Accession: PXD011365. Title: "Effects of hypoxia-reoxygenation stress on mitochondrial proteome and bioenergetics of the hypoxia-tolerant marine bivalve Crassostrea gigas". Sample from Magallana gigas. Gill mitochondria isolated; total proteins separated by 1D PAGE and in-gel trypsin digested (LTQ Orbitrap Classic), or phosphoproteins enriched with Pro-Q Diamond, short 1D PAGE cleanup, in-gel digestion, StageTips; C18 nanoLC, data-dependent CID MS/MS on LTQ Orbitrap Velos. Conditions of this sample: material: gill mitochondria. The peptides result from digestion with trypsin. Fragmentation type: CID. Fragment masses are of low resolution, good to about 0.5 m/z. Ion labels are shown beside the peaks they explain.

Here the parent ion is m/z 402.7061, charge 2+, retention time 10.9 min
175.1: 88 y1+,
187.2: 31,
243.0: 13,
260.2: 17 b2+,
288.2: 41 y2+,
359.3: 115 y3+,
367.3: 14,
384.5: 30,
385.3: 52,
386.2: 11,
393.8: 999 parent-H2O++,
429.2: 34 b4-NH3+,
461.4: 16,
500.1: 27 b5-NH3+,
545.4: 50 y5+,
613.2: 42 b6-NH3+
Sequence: QMGEALR
Assignment confidence: near certain
PTMs: none | Explained intensity: 89% | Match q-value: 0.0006